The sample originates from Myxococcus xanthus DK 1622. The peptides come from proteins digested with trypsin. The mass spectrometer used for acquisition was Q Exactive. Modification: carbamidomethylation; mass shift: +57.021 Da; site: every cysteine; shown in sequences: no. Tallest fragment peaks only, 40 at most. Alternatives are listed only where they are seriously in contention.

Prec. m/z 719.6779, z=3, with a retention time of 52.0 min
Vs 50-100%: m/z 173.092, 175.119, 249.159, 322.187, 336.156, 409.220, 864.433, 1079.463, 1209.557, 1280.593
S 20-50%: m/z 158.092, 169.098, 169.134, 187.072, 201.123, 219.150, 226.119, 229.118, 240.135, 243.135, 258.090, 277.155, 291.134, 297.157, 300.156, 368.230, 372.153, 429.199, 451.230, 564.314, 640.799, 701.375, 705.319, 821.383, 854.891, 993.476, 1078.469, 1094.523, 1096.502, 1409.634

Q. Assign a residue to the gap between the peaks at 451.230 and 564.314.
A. The step is 113.084; leucine or isoleucine (L/I) has residue mass 113.084 and matches it.

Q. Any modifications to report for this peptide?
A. No, none to report.

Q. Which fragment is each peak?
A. {"175.119": "y1 +R", "322.187": "y2 +F", "451.230": "y3 +E", "226.119": "y3++", "564.314": "y4 +L", "701.375": "y5 +H", "864.433": "y6 +Y", "993.476": "y7 +E", "1094.523": "y8 +T", "1209.557": "y9 +D", "1280.593": "y10 +A", "640.799": "y10++", "1409.634": "y11 +E", "705.319": "y11++", "854.891": "y14++ +ADL", "173.092": "b2 +TA", "336.156": "b3 +Y", "158.092": "y1-NH3", "187.072": "int AD", "201.123": "int DL-CO", "229.118": "int DL", "243.135": "int LE", "249.159": "int YI-CO", "277.155": "int YI", "300.156": "int IAD", "429.199": "int ADLE"}

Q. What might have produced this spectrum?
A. TAYIADLEADTEYHLEFR [firm]

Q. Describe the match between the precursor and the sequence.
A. The calculated m/z is 719.6760, so the error is +2.6 ppm.

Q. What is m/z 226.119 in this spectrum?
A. The signal at m/z 226.119 corresponds to y3++, namely the last 3 residues (EFR), charge 2+.

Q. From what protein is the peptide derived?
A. Lipoprotein (MXAN_6837, Q1CXB9), residues 190 to 207.